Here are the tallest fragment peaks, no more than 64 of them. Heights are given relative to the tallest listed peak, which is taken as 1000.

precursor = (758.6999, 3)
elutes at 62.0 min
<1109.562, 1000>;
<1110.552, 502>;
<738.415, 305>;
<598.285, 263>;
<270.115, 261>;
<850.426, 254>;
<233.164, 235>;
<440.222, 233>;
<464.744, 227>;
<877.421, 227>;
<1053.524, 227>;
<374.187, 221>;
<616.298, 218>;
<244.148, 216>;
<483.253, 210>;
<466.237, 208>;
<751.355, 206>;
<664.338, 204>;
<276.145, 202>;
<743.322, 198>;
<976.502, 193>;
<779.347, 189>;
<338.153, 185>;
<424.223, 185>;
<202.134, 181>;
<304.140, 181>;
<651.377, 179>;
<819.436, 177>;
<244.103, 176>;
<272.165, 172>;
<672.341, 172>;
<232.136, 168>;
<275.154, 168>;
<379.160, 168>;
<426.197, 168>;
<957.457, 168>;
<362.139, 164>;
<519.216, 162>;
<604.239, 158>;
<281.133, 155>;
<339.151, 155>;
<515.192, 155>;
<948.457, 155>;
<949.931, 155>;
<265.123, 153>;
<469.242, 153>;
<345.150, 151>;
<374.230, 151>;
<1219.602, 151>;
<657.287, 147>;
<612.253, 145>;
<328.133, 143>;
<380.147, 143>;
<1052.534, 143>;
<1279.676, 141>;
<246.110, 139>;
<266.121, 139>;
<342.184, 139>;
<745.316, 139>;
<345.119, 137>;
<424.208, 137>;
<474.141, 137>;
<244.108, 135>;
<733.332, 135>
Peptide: DGALTGTYESAVGNAESRYVLT [0.90]
Chemical formula: C97H152N26O37
Error: -1.4 ppm
Explained intensity: 24%
Precursor neutral mass: 2273.078 Da
Stretches of unproven order: D1-T7, E9-S10, A11-V12, N14-E16, R18-T22
Peak identities: int(YES) at 380.147 | b5-H2O at 440.222 | b7-H2O at 598.285 | b7 at 616.298 | y5 at 651.377 | y6 at 738.415 | b8 at 779.347 | y7-NH3 at 850.426 | y9 at 1052.534 | y10 at 1109.562 | y12 at 1279.676

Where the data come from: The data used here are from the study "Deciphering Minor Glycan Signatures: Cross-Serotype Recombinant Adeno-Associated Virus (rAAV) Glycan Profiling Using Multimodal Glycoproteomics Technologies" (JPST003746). The protease used was Asp-N. Note that the instrument was timsTOF fleX MALDI-2.